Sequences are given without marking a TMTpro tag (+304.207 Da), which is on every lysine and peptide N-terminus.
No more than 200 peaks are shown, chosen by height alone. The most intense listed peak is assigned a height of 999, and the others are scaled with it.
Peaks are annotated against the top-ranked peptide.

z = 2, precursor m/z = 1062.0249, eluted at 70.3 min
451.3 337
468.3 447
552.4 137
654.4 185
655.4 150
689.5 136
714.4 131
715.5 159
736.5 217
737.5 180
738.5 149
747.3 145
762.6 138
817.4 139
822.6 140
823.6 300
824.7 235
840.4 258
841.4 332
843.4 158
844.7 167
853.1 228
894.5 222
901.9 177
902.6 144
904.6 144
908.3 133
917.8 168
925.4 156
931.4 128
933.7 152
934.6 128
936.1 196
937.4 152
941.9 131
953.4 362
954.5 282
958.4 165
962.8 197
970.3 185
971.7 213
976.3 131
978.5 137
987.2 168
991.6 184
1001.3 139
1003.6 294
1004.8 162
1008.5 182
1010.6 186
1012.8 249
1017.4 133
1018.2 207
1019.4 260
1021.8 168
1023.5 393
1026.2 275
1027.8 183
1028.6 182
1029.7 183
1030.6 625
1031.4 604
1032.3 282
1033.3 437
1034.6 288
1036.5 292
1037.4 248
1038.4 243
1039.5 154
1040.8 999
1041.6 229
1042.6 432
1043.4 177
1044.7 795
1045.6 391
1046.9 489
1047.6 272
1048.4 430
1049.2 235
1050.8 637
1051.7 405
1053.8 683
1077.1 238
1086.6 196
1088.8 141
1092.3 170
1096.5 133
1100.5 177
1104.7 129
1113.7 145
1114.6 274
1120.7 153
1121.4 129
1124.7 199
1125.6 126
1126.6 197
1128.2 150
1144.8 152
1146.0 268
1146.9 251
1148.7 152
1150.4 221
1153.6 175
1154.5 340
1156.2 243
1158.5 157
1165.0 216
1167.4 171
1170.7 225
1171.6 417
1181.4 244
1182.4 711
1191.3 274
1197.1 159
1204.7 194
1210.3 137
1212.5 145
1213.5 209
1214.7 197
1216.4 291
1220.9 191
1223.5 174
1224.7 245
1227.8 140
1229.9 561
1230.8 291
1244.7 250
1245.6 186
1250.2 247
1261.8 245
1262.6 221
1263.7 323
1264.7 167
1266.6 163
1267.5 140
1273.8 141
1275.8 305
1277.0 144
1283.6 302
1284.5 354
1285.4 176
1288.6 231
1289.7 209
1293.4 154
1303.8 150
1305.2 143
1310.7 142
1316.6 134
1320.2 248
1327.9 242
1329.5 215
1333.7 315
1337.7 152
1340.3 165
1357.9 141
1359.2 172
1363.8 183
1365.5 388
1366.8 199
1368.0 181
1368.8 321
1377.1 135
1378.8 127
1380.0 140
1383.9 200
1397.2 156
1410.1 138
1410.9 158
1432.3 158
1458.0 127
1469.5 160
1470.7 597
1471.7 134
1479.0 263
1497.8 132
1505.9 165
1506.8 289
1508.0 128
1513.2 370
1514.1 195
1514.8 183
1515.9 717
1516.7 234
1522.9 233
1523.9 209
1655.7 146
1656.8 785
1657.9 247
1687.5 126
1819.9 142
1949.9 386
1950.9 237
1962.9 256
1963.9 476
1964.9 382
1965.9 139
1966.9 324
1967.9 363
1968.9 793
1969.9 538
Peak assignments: y5 (714.4) | y7 (970.3) | y9 (1170.7) | y10 (1283.6) | y12 (1469.5) | y13 (1655.7) | b1 (468.3) | b2 (654.4) | b4 (840.4) | b5 (953.4) | b8-H2O (1263.7) | b7 or y9-NH3 (1153.6) | b5+i (954.5) | b8-H2O+i (1264.7)
Suggested sequence: YWGEIISQQYNFDR
Est. probability: 60%

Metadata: Sample source (organism): Homo sapiens. Sample conditions: strain: HEK293T; material: cultured cells; extract: AHA-labelled newly synthesized proteins, streptavidin enrichment. Proteins were digested with trypsin. MS2 spectra: CID, acquired on Orbitrap Fusion Lumos. Low-resolution MS/MS; allow 0.5 m/z on fragment masses.